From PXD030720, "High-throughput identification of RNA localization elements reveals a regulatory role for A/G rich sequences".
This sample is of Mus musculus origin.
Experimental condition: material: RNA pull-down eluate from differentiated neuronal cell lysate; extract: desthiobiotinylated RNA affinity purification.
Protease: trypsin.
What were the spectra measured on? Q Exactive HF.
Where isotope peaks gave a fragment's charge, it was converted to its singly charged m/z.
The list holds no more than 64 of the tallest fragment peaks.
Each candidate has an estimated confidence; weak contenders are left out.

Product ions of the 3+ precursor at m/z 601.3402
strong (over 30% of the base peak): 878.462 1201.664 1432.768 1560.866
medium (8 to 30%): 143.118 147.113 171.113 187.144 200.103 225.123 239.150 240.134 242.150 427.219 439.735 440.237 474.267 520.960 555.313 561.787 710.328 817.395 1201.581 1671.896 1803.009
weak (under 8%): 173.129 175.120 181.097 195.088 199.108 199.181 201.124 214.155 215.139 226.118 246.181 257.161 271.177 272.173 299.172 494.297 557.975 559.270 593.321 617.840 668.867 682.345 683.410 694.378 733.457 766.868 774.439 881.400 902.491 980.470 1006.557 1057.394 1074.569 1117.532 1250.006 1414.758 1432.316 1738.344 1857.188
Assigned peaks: y1 = 147.113; y2 = 246.181; y4 = 494.297; y6 = 694.378; y8 = 878.462; y8++ = 439.735; y9 = 1006.557; y11++ = 617.840; y13 = 1432.768; y14 = 1560.866; y14+++ = 520.960; b2 = 242.150; y13-H2O = 1414.758; y15-NH3 = 1671.896; b2-NH3 = 225.123; a2 = 214.155; internal PT-CO = 171.113; internal PT-H2O = 181.097; internal TL-CO = 187.144; internal PT = 199.108; internal TL = 215.139; internal QK = 257.161; internal PTLD = 427.219; internal PTLDK = 555.313; y8++ isotope = 440.237
Peptide call: IQKPTLDKPSAETFVK [0.99]
Mass error: +0.1 ppm; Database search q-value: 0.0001; Protein: Very-long-chain 3-oxoacyl-CoA reductase (Hsd17b12, O70503); Species: Mus musculus; Order not fixed by the main ion series: I1-Q2, P4-T5, L6-D7, P9-S10, A11-E12, T13-F14